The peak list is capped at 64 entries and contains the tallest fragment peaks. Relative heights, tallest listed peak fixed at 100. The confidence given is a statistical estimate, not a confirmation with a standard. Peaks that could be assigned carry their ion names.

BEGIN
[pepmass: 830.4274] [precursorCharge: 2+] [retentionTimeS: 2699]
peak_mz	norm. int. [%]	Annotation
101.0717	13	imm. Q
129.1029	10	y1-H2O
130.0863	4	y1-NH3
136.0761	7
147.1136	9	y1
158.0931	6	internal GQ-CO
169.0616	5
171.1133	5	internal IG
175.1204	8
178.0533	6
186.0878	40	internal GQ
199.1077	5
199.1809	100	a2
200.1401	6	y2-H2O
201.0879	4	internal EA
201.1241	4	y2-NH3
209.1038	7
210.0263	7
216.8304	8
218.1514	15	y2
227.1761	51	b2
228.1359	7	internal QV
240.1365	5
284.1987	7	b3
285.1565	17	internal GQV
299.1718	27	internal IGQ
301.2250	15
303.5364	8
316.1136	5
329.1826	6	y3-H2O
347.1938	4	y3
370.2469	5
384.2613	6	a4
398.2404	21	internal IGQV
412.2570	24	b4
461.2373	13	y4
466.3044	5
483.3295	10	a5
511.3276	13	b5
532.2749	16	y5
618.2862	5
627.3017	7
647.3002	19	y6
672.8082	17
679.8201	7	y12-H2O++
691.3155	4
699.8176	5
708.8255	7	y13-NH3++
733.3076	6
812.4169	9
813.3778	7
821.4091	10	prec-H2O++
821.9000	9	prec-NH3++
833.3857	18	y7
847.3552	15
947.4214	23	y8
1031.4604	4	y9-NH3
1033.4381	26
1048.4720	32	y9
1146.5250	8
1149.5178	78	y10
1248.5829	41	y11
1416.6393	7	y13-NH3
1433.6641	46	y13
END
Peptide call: IIGQVTTNWDANEAK - secure
Modified residues: none
Bond coverage: 13 of 14
Neutral mass: 1658.840 Da
Order taken from the database: none

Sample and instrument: The sample derives from Cohnella sp. Sample conditions: strain: 56 VKM B-36720; genome: JAZDQE000000000; material: culture supernatant (secretome); extract: in-gel tryptic digest. Digestion protease: trypsin. Spectra were recorded on Q Exactive HF using HCD fragmentation.